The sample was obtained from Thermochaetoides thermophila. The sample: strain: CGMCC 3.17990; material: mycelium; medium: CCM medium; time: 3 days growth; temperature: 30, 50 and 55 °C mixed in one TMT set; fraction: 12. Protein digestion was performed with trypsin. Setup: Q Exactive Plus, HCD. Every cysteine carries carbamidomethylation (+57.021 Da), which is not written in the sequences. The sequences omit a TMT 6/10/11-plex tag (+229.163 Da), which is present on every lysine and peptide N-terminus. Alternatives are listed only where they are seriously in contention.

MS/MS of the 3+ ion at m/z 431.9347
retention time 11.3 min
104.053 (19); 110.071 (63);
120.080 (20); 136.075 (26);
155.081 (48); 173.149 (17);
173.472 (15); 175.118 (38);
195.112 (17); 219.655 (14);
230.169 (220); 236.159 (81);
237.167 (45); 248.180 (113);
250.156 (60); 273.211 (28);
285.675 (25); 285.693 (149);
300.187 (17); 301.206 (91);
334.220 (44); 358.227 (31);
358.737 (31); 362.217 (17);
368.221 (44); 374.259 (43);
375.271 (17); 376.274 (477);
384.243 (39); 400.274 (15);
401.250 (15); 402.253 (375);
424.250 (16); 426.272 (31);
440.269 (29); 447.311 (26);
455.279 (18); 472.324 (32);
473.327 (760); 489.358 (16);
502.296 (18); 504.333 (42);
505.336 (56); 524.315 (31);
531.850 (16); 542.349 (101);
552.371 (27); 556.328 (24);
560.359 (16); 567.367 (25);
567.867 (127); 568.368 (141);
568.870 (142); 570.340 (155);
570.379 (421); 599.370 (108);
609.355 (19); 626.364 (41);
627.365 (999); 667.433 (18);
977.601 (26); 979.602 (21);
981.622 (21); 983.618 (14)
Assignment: ATPAGPPPK (confidence 99%)
Modified residues: only the fixed ones
Elemental formula: C54[13C]8H102N12[15N]2O15
Precursor neutral mass: 1292.782 Da
Specificity: one end was not made by the enzyme
Fragment annotation:
- 155.081: int(GP)
- 195.112: int(PP)
- 230.169: whole tag
- 237.167: y2++
- 273.211: a1+
- 285.693: y3++
- 301.206: b1+
- 334.220: y4++
- 374.259: a2+
- 376.274: y1+
- 384.243: b2-H2O+
- 402.253: b2+
- 473.327: y2+
- 542.349: a4+
- 552.371: y3-H2O+
- 570.340: b4+
- 570.379: y3+
- 599.370: a5+
- 609.355: b5-H2O+
- 627.365: b5+
- 667.433: y4+